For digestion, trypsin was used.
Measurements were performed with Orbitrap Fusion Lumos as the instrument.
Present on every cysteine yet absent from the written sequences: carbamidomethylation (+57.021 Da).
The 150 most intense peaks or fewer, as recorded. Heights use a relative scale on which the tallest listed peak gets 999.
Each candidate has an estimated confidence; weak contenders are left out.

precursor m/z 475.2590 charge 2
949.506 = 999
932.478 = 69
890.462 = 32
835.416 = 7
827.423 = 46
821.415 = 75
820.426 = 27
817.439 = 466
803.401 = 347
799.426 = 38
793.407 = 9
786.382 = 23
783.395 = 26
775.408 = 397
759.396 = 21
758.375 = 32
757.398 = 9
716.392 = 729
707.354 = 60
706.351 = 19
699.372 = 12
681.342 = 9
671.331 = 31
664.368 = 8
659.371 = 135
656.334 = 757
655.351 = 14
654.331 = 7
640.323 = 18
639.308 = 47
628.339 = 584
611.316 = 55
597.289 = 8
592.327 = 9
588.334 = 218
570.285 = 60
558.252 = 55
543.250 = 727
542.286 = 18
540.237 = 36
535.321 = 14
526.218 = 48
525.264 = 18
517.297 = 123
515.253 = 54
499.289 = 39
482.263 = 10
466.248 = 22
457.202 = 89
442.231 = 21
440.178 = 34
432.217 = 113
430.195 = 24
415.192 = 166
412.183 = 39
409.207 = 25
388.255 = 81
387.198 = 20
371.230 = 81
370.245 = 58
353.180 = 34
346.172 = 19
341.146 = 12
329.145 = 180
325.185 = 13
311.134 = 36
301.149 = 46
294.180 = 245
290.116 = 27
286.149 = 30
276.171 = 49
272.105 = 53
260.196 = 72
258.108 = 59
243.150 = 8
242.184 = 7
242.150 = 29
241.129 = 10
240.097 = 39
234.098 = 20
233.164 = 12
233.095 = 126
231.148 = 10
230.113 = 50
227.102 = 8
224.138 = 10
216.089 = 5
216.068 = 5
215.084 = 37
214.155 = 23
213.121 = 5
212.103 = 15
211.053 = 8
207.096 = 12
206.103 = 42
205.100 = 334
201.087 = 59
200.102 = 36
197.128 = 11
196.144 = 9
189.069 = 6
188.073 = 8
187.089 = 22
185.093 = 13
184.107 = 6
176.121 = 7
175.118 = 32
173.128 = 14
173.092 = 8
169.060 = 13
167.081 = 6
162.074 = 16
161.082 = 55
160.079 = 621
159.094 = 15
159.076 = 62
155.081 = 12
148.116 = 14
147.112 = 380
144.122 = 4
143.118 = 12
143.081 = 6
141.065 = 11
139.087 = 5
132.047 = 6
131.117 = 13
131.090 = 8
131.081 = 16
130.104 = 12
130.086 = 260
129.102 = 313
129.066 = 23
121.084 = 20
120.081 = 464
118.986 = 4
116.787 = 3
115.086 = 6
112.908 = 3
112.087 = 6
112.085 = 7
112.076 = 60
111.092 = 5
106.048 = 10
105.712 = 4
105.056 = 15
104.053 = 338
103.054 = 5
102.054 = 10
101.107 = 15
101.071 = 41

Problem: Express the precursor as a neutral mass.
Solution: 948.503 Da; that is (m/z − 1.00728) times 2.

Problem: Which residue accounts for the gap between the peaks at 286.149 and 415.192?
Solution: The gap is 129.043, which matches glutamate (E), residue mass 129.043.

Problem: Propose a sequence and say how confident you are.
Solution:
  REEQLFK, probability 0.95

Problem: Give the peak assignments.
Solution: {"101.071": "imm Q", "101.107": "imm K", "102.054": "imm E", "112.087": "imm R-NH3", "120.081": "imm F", "121.084": "imm F isotope", "129.102": "y1-H2O", "130.086": "y1-NH3", "130.104": "y1-H2O isotope", "131.090": "y1-NH3 isotope", "147.112": "y1", "148.116": "y1 isotope", "276.171": "y2-H2O", "286.149": "b2", "294.180": "y2", "387.198": "a3", "415.192": "b3", "466.248": "p-H2O++", "515.253": "a4", "526.218": "b4-NH3", "535.321": "y4", "543.250": "b4", "628.339": "a5", "639.308": "b5-NH3", "656.334": "b5", "664.368": "y5", "775.408": "a6", "786.382": "b6-NH3", "793.407": "y6", "803.401": "b6", "949.506": "p"}

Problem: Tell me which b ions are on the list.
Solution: b2, b3, b4, b5 and b6.